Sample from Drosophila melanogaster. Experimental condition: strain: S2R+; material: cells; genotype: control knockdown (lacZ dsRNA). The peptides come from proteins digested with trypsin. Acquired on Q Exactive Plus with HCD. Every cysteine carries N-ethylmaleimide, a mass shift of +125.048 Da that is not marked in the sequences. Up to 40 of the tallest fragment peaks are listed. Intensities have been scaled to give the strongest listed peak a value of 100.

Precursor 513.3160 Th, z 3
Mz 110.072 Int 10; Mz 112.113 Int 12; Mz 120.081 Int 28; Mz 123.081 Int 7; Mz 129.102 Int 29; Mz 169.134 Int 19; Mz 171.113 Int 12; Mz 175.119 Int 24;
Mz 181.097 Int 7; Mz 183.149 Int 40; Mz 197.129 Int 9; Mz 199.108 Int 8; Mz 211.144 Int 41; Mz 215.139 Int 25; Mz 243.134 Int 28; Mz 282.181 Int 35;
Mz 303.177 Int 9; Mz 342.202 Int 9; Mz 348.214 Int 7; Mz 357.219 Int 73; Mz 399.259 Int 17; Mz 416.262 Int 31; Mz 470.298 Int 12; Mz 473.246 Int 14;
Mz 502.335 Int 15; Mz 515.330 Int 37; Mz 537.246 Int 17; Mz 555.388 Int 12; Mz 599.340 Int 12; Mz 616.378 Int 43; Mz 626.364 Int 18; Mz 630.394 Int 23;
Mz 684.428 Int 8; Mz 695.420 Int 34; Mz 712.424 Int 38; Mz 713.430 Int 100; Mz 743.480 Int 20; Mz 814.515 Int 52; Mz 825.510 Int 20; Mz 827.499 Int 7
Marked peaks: 175.12 [y1], 303.18 [y2], 416.26 [y3], 515.33 [y4], 616.38 [y5], 713.43 [y6], 357.22 [y6^2], 470.30 [y8^2], 243.13 [b2], 599.34 [b5], 712.42 [b6], 825.51 [b7], 695.42 [y6-H2O], 348.21 [y6-H2O^2], 215.14 [a2], 684.43 [a6], 171.11 [int(PT-CO)], 181.10 [int(PT-H2O)], 183.15 [int(LP-CO)], 199.11 [int(PT)], 211.14 [int(LP)], 342.20 [int(DLL)]
Ranking: {"LELKDLLPTVLQR": 0.99}
Backbone bonds with an ion: 9 of 12
Order not shown by the fragments: L1-E2, L3-D5